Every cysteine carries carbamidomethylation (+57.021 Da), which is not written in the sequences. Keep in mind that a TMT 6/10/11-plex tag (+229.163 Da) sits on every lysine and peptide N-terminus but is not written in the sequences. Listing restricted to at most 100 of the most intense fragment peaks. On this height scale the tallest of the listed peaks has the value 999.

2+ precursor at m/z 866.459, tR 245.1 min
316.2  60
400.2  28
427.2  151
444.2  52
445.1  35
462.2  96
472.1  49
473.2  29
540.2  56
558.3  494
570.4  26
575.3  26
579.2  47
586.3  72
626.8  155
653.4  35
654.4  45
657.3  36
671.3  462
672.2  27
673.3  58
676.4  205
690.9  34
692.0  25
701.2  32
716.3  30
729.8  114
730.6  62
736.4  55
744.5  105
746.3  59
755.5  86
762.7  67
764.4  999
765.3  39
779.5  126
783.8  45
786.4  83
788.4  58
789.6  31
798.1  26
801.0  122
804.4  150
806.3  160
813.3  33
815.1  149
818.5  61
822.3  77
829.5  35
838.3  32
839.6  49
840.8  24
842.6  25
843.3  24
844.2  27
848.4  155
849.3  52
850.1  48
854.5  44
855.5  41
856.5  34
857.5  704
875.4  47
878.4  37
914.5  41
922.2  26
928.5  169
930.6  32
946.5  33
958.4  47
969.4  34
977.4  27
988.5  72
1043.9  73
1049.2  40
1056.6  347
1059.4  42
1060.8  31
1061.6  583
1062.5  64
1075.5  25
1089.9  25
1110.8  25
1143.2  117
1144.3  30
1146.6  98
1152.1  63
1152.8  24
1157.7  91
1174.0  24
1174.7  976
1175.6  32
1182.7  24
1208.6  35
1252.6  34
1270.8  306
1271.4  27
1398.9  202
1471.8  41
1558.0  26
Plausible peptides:
* QDLSAIAQTLQEW (99%)
Chemical formula: C74[13C]4H123N18[15N]O25 | Backbone bonds with an ion: 8 of 12 | Observed mass: 1730.903 Da | Peptide ends: one end was not made by the enzyme
Fragment assignments:
558.3	a3
1056.6	b8
1270.8	b10
676.4	y5
1398.9	b11
928.5	b7
804.4	y6
744.5	b5
1146.6	y10
462.2	y3
1157.7	b9
786.4	y6-H2O
586.3	b3
988.5	y8
316.2	y2-H2O
444.2	y3-H2O
839.6	b6-H2O
875.4	y7
829.5	a6
575.3	y4

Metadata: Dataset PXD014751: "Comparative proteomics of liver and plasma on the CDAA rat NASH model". Sample source (organism): Rattus norvegicus. Recorded for this sample: strain: Han Wistar (RjHan:WI); time: 12 weeks on diet; diet: CDAA and CSAA animals mixed in one TMT plex. Protease for the digest: trypsin. Instrument: Orbitrap Fusion Lumos (fragmentation by CID). Expect fragment mass errors of up to 0.5 m/z.